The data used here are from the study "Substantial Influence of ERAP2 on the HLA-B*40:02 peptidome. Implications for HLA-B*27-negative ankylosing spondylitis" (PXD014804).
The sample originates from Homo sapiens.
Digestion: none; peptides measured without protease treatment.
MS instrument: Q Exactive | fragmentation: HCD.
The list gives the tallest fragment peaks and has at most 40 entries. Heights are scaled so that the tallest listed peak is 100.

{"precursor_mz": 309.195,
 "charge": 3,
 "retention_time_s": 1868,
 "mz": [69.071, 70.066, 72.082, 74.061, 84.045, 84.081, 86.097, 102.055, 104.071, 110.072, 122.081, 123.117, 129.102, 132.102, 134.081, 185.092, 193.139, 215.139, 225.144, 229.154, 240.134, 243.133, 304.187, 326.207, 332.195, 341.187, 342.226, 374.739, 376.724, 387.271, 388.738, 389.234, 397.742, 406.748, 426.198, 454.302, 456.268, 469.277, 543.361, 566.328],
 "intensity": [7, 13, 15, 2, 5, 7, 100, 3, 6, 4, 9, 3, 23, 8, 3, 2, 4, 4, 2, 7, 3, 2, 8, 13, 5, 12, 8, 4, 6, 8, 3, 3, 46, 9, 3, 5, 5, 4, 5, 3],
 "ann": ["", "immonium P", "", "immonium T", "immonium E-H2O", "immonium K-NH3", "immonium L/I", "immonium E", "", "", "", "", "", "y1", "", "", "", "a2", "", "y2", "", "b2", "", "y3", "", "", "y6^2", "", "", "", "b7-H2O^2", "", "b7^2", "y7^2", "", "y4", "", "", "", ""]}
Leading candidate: IETKKPPL
Estimated probability: 99%
Chemical formula: C43H76N10O12
Monoisotopic mass: 924.5644 Da
Share of listed intensity explained: 62%
Cleavages seen: 6 of 7
Protein: U2 snRNP-associated SURP motif-containing protein (U2SURP, O15042)
Species: Homo sapiens
Order taken from the database: T3-K4